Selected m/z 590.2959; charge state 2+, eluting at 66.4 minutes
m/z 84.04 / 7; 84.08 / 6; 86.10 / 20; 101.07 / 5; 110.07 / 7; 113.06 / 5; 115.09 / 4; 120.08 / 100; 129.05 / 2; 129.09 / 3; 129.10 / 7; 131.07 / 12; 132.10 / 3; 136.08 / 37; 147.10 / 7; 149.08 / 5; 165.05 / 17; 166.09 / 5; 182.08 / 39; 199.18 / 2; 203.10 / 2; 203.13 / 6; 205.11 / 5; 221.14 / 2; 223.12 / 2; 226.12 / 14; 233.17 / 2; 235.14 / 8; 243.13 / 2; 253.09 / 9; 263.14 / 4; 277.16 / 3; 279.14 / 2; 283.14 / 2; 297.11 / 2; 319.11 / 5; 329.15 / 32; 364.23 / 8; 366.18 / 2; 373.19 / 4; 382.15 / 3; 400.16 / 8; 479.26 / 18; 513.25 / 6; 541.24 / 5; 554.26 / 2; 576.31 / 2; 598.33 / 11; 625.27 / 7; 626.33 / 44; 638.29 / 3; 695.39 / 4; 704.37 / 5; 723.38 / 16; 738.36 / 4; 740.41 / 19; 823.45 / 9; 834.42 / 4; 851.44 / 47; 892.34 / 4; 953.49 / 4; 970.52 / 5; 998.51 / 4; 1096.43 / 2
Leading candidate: IIHDFPQFY
Estimated confidence: 99%
Mods: none | Theoretical neutral mass: 1178.5760 Da | Mass error: +1.0 ppm | Explained intensity: 72% | Cleavages seen: 6 of 8 | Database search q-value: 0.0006 | Species: Homo sapiens | Measured neutral mass: 1178.577 Da | Order not fixed by the main ion series: I1-H3
Fragment annotation:
m/z 84.04 / 7 <immonium Q-NH3>; 84.08 / 6 <none>; 86.10 / 20 <immonium L/I>; 101.07 / 5 <immonium Q>; 110.07 / 7 <immonium H>; 113.06 / 5 <none>; 115.09 / 4 <none>; 120.08 / 100 <immonium F>; 129.05 / 2 <none>; 129.09 / 3 <none>; 129.10 / 7 <none>; 131.07 / 12 <none>; 132.10 / 3 <none>; 136.08 / 37 <immonium Y>; 147.10 / 7 <none>; 149.08 / 5 <none>; 165.05 / 17 <none>; 166.09 / 5 <none>; 182.08 / 39 <y1>; 199.18 / 2 <a2>; 203.10 / 2 <none>; 203.13 / 6 <none>; 205.11 / 5 <none>; 221.14 / 2 <none>; 223.12 / 2 <none>; 226.12 / 14 <int PQ>; 233.17 / 2 <none>; 235.14 / 8 <none>; 243.13 / 2 <none>; 253.09 / 9 <int HD>; 263.14 / 4 <none>; 277.16 / 3 <none>; 279.14 / 2 <none>; 283.14 / 2 <none>; 297.11 / 2 <none>; 319.11 / 5 <none>; 329.15 / 32 <y2>; 364.23 / 8 <b3>; 366.18 / 2 <int IHD>; 373.19 / 4 <int FPQ>; 382.15 / 3 <none>; 400.16 / 8 <int HDF>; 479.26 / 18 <b4>; 513.25 / 6 <int IHDF>; 541.24 / 5 <none>; 554.26 / 2 <y4>; 576.31 / 2 <none>; 598.33 / 11 <a5>; 625.27 / 7 <none>; 626.33 / 44 <b5>; 638.29 / 3 <none>; 695.39 / 4 <a6>; 704.37 / 5 <none>; 723.38 / 16 <b6>; 738.36 / 4 <none>; 740.41 / 19 <none>; 823.45 / 9 <a7>; 834.42 / 4 <b7-NH3>; 851.44 / 47 <b7>; 892.34 / 4 <none>; 953.49 / 4 <none>; 970.52 / 5 <a8>; 998.51 / 4 <b8>; 1096.43 / 2 <none>

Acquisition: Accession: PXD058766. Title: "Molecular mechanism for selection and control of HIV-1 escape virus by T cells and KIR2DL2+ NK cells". Organisms in this study: Homo sapiens and Human immunodeficiency virus 1. The study examines how HLA-C*12:02-restricted CD8+ T cells select an HIV-1 Pol escape mutant (PolV472A) and how KIR2DL2+ NK cells recognise cells infected with it. HLA class I immunopeptidomes were profiled from CD4.221-C*12:02 cells infected with wild-type NL4-3 or the PolV472A mutant virus, each sample split into odd and even HPLC fraction pools. No protease digestion was performed before the peptides were measured. Spectrometer: Q Exactive HF.